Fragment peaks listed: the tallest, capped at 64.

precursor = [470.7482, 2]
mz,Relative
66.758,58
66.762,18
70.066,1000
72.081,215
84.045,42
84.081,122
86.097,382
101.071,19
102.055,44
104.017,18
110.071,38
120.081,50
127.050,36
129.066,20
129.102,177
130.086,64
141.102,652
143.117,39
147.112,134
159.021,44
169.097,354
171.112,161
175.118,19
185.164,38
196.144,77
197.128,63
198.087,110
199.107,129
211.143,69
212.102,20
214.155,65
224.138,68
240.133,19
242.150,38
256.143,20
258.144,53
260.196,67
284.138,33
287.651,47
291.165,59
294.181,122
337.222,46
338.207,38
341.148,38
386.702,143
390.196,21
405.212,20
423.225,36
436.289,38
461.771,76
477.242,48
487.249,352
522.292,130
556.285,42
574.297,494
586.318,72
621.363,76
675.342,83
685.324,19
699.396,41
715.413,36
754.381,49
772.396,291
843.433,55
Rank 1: PAPTPWGSK
Confidence in the match: 99%
Elemental formula: C44H65N11O12
Measured neutral mass: 939.482 Da
Fragment ions: 147.11 y1 +K; 291.17 y3 +GS; 477.24 y4 +W; 574.30 y5 +P; 287.65 y5(2+); 675.34 y6 +T; 772.40 y7 +P; 386.70 y7(2+); 843.43 y8 +A; 169.10 b2 +PA; 129.10 y1-H2O; 130.09 y1-NH3; 556.29 y5-H2O; 754.38 y7-H2O; 141.10 a2; 171.11 internal PT-CO; 199.11 internal PT; 256.14 internal PW-CO; 284.14 internal PW; 70.07 immonium P; 84.08 immonium K-NH3

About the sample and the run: This one is from Mus musculus. Sample details: strain: Pkd1 flox/flox; Pax8rtTA; TetOCre; material: primary kidney cell culture; extract: anti-Anks3 immunoprecipitate, 75 kDa gel band. Proteolytic enzyme: trypsin. MS instrument: Q Exactive Plus.